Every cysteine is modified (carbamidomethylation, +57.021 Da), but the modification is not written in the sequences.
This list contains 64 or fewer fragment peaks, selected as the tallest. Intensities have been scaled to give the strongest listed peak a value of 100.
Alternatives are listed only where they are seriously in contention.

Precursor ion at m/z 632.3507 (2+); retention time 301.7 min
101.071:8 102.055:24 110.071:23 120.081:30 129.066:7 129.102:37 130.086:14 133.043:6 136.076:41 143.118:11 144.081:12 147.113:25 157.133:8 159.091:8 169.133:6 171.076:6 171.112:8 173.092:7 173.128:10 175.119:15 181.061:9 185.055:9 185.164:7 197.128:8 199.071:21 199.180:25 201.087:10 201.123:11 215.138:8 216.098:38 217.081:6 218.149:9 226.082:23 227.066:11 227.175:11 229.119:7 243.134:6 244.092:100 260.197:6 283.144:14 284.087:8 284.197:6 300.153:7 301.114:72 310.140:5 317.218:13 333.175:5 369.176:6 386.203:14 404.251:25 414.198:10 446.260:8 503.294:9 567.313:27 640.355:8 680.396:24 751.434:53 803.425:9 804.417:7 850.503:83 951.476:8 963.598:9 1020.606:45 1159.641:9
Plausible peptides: {"NEGIVALYSGLK": "99%"}
Intensity explained: 65%
Cleavages seen: 10 of 11
Protein match: Mitochondrial ornithine transporter 2 (SLC25A2, Q9BXI2)
Residues: 259-270
Protein's organism: Homo sapiens
Neutral mass: 1262.687 Da
Marked peaks: 244.092 = b2, 850.503 = y8, 301.114 = b3, 751.434 = y7, 1020.606 = y10, 136.076 = immonium Y, 216.098 = a2, 129.102 = y1-H2O, 567.313 = y5, 147.113 = y1, 404.251 = y4, 680.396 = y6, 102.055 = immonium E, 226.082 = b2-H2O, 386.203 = a4, 130.086 = y1-NH3, 317.218 = y3, 227.066 = b2-NH3, 143.118 = internal GI-CO, 414.198 = b4, 171.112 = internal GI, 284.087 = b3-NH3, 300.153 = internal EGI, 260.197 = y2, 284.197 = internal IVA

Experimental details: Sample species: Homo sapiens. Experimental condition: material: ejaculated spermatozoa. Cleaved with trypsin. Spectra were acquired by HCD fragmentation.